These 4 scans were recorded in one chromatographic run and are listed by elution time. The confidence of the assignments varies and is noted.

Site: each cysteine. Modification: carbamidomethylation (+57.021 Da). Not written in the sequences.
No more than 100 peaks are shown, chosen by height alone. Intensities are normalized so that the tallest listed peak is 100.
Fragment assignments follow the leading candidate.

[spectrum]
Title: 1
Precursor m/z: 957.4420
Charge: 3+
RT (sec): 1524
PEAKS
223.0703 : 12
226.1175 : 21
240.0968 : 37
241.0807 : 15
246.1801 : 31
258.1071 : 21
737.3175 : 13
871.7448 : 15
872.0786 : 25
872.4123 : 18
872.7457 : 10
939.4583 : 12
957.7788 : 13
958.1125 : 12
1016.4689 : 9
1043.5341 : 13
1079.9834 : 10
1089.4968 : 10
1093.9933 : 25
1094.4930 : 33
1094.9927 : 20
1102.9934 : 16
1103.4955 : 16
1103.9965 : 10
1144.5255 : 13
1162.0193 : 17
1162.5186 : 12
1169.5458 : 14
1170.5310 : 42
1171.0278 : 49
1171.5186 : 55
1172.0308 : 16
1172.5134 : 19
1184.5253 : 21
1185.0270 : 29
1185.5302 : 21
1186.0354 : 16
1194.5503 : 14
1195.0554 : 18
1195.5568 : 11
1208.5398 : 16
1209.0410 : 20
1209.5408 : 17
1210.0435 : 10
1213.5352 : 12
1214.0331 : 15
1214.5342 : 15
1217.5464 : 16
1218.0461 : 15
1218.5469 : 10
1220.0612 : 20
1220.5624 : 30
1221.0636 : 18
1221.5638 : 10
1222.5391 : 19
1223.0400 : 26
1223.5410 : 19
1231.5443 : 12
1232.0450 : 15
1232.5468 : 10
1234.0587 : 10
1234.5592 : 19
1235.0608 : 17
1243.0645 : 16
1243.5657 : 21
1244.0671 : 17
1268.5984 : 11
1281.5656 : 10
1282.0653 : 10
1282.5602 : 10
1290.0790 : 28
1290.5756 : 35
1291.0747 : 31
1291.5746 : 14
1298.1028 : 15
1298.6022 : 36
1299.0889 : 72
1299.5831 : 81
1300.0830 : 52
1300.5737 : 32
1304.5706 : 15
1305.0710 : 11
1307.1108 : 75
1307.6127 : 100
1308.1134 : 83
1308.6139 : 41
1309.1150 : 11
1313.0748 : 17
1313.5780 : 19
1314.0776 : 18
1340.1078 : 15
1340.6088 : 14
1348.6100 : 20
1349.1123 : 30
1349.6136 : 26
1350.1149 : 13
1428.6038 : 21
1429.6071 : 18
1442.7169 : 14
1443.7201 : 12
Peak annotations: 226.1175 is int QP | 240.0968 is b2-H2O | 241.0807 is b2-NH3 | 246.1801 is y2 | 258.1071 is b2 | 871.7448 is y22^3 | 872.0786 is y22^3 13C | 872.4123 is y22^3 13C2 | 872.7457 is y22^3 13C3 | 1016.4689 is y17-NH3^2 | 1043.5341 is y9 | 1194.5503 is y20^2 | 1195.0554 is y20^2 13C | 1195.5568 is y20^2 13C2 | 1222.5391 is b21-H2O^2 | 1223.0400 is b21-H2O^2 13C | 1223.5410 is b21-H2O^2 13C2 | 1231.5443 is b21^2 | 1232.0450 is b21^2 13C | 1232.5468 is b21^2 13C2 | 1298.1028 is y22-H2O^2 | 1298.6022 is y22-NH3^2 | 1307.1108 is y22^2 | 1307.6127 is y22^2 13C | 1308.1134 is y22^2 13C2 | 1308.6139 is y22^2 13C3 | 1313.0748 is b22^2 | 1313.5780 is b22^2 13C | 1314.0776 is b22^2 13C2 | 1428.6038 is b12 | 1429.6071 is b12 13C | 1442.7169 is y12 | 1443.7201 is y12 13C
Proposed sequence: EQPQTTHGDRYDENRPYSISSYVK (confident)
Precursor error: -7.8 ppm
Explained intensity: 37%
Species: Flavobacterium johnsoniae

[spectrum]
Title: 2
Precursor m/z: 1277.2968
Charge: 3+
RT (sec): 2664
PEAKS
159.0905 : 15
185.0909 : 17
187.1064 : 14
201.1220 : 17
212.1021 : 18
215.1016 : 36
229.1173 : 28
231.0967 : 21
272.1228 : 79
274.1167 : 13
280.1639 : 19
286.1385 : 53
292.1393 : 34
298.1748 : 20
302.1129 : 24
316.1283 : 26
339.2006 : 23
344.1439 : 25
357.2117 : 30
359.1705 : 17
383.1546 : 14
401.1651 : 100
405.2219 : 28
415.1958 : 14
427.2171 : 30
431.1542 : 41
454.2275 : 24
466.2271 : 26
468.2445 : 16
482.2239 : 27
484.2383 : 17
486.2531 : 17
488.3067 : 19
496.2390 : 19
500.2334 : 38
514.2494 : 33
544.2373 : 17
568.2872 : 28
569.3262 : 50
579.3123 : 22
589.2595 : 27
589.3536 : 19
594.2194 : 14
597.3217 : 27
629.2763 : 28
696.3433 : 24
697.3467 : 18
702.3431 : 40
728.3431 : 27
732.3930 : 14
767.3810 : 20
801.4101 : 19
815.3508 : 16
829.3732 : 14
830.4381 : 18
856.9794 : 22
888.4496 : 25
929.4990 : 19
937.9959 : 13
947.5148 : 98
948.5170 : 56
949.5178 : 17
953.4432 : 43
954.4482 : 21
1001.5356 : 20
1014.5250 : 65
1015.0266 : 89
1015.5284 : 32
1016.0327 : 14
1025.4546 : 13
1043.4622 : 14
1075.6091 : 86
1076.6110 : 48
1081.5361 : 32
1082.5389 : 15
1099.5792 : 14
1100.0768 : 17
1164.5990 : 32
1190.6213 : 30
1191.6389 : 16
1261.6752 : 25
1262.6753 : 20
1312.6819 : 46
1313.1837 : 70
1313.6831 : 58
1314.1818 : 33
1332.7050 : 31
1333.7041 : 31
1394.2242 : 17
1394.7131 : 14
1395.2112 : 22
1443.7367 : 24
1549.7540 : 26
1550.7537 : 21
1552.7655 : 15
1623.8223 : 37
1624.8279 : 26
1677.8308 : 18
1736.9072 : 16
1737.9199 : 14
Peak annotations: 159.0905 is imm W | 187.1064 is a2 | 215.1016 is b2 | 272.1228 is b3 | 280.1639 is int PSI-H2O | 286.1385 is int DGL | 292.1393 is int PGH | 298.1748 is int PSI | 344.1439 is int DLD | 359.1705 is int PNF | 401.1651 is int DGLD | 405.2219 is int LPGH | 415.1958 is int LDW | 427.2171 is int PSIE | 431.1542 is int DWE | 482.2239 is b5-H2O | 484.2383 is int PSIEG | 488.3067 is y4 | 500.2334 is b5 | 544.2373 is int LDWE | 568.2872 is int PGHLY | 589.2595 is int PNFTE | 589.3536 is y5 | 594.2194 is int DWEY | 597.3217 is int PSIEGL | 696.3433 is int PGHLYQ | 697.3467 is int PGHLYQ 13C | 702.3431 is int PNFTEL | 728.3431 is b7 | 929.4990 is y8-H2O | 947.5148 is y8 | 948.5170 is y8 13C | 949.5178 is y8 13C2 | 1014.5250 is y18^2 | 1015.0266 is y18^2 13C | 1015.5284 is y18^2 13C2 | 1016.0327 is y18^2 13C3 | 1025.4546 is b9-H2O | 1043.4622 is b9 | 1075.6091 is y9 | 1076.6110 is y9 13C | 1099.5792 is y20^2 | 1100.0768 is y20^2 13C | 1190.6213 is y10 | 1261.6752 is y11 | 1262.6753 is y11 13C | 1312.6819 is y24^2 | 1313.1837 is y24^2 13C | 1313.6831 is y24^2 13C2 | 1314.1818 is y24^2 13C3 | 1332.7050 is y12 | 1333.7041 is y12 13C | 1394.2242 is y25^2 | 1443.7367 is y13-NH3 | 1623.8223 is y14 | 1624.8279 is y14 13C | 1736.9072 is y15 | 1737.9199 is y15 13C
Proposed sequence: VDGLDLDWEYPSIEGLPGHLYQAADKPNFTELVK (confident)
Precursor error: -5.2 ppm
Explained intensity: 68%
Species: Flavobacterium johnsoniae

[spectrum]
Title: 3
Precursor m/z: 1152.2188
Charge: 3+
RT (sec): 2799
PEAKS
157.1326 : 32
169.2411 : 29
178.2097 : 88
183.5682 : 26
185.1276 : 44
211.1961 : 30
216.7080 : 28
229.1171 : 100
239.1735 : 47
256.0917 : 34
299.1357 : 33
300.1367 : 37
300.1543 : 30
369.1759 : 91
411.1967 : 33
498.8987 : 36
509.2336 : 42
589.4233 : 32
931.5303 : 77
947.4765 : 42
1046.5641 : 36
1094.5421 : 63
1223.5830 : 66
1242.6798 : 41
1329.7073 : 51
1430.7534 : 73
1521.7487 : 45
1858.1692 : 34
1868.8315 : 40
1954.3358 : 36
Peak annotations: 229.1171 is b2 | 300.1543 is b3 | 369.1759 is b4-H2O | 947.4765 is y8 | 1094.5421 is y9 | 1223.5830 is y10 | 1521.7487 is y13
Proposed sequence: IDASASVVMSVNNSLVCWGLQEFGTEEQKQK (tentative)

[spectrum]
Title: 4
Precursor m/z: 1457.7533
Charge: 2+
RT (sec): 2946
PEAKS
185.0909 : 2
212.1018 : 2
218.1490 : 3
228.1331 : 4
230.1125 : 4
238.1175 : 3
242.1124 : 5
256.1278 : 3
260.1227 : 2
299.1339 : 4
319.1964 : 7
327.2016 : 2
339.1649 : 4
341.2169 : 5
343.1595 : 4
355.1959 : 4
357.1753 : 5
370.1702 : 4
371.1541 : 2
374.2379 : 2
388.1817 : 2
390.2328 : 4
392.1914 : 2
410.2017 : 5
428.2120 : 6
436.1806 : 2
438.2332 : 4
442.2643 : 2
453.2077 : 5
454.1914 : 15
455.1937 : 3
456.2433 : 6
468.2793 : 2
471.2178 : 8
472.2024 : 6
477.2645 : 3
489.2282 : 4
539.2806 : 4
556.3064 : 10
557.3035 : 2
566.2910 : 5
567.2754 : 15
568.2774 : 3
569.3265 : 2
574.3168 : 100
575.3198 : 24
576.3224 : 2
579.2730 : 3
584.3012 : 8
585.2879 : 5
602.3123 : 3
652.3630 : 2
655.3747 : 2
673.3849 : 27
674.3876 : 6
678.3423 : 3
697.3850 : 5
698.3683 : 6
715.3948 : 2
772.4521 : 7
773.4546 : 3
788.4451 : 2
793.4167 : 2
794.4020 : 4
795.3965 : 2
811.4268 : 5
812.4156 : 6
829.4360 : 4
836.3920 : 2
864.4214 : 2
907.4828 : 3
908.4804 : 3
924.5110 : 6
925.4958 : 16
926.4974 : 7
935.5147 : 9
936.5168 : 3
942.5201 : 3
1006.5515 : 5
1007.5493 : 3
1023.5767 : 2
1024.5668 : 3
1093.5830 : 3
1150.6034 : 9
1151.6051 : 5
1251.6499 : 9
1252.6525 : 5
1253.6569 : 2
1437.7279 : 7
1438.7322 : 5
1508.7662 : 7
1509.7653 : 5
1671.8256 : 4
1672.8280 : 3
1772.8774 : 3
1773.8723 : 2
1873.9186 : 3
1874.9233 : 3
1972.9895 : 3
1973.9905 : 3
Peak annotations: 185.0909 is int PS | 212.1018 is b2-H2O | 218.1490 is y2 | 228.1331 is int LN | 230.1125 is b2 | 238.1175 is int PSA-H2O | 242.1124 is int TSA-H2O | 256.1278 is int PSA | 260.1227 is int TSA | 299.1339 is b3-H2O | 319.1964 is y3 | 327.2016 is int NIV | 341.2169 is int ILN | 355.1959 is int VPSA | 357.1753 is int PSAT | 370.1702 is b4-H2O | 371.1541 is b4-NH3 | 388.1817 is b4 | 390.2328 is y4 | 428.2120 is int PSATA | 442.2643 is int TILN | 471.2178 is b5-H2O | 472.2024 is b5-NH3 | 477.2645 is y5 | 489.2282 is b5 | 556.3064 is y6-H2O | 574.3168 is y6 | 575.3198 is y6 13C | 576.3224 is y6 13C2 | 584.3012 is b6-H2O | 585.2879 is b6-NH3 | 602.3123 is b6 | 655.3747 is y7-H2O | 673.3849 is y7 | 674.3876 is y7 13C | 697.3850 is b7-H2O | 698.3683 is b7-NH3 | 715.3948 is b7 | 772.4521 is y8 | 773.4546 is y8 13C | 811.4268 is b8-H2O | 812.4156 is b8-NH3 | 829.4360 is b8 | 924.5110 is b9-H2O | 925.4958 is b9-NH3 | 926.4974 is b9-NH3 13C | 935.5147 is y9 | 936.5168 is y9 13C | 942.5201 is b9 | 1006.5515 is y10 | 1007.5493 is y10 13C | 1023.5767 is b10-H2O | 1024.5668 is b10-NH3 | 1093.5830 is y11 | 1150.6034 is y12 | 1151.6051 is y12 13C | 1251.6499 is y13 | 1252.6525 is y13 13C | 1253.6569 is y13 13C2 | 1437.7279 is y14 | 1438.7322 is y14 13C | 1508.7662 is y15 | 1509.7653 is y15 13C | 1671.8256 is y16 | 1672.8280 is y16 13C | 1772.8774 is y17 | 1773.8723 is y17 13C | 1873.9186 is y18 | 1874.9233 is y18 13C | 1972.9895 is y19 | 1973.9905 is y19 13C
Proposed sequence: QTSATILNIVTTYAWTGSAYVVPSATAK (confident)
Precursor error: -7.0 ppm
Explained intensity: 80%
Species: Flavobacterium johnsoniae

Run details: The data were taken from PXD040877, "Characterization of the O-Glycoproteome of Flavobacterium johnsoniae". Organism of origin: Flavobacterium johnsoniae UW101. Recorded for this sample: strain: UW101; material: soluble fraction; extract: SDS-PAGE gel bands, trypsin digest. The peptides come from proteins digested with trypsin. MS instrument: Orbitrap Fusion Lumos.